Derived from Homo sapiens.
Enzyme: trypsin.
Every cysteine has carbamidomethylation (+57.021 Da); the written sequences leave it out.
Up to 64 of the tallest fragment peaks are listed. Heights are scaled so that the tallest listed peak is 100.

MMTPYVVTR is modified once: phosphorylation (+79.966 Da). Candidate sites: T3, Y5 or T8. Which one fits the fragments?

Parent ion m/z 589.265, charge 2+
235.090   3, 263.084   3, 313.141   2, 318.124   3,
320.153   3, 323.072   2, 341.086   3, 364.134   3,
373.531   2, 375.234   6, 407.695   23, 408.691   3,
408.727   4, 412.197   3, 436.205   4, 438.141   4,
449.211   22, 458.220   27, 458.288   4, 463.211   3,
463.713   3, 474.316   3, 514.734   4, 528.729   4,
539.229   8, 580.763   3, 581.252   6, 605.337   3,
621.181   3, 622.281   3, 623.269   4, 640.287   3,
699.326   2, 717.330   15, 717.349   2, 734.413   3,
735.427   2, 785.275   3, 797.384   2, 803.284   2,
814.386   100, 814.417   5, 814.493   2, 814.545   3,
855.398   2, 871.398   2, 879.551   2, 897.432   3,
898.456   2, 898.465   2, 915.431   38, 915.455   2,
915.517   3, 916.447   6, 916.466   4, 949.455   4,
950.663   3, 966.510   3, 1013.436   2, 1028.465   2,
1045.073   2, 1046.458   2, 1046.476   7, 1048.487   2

Y5 bears the modification, and the peptide is MMTPY(+79.97)VVTR. Y5 accounts for y6²⁺ at 407.695, y5 at 717.330 and y6 at 814.386, which T3 cannot do. Evidence: y3 at 375.234 and b6 at 803.284. Fits Y5. Does not fit T8.

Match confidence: firm, 98%
Marked peaks: 235.090 = a2, 263.084 = b2, 341.086 = internal PY(+79.97), 364.134 = b3, 375.234 = y3, 407.695 = y6²⁺, 449.211 = y7-H2O²⁺, 458.220 = y7²⁺, 514.734 = y8-H2O²⁺, 699.326 = y5-H2O, 717.330 = y5, 785.275 = b6-H2O, 803.284 = b6, 814.386 = y6, 915.431 = y7, 1028.465 = y8-H2O, 1046.476 = y8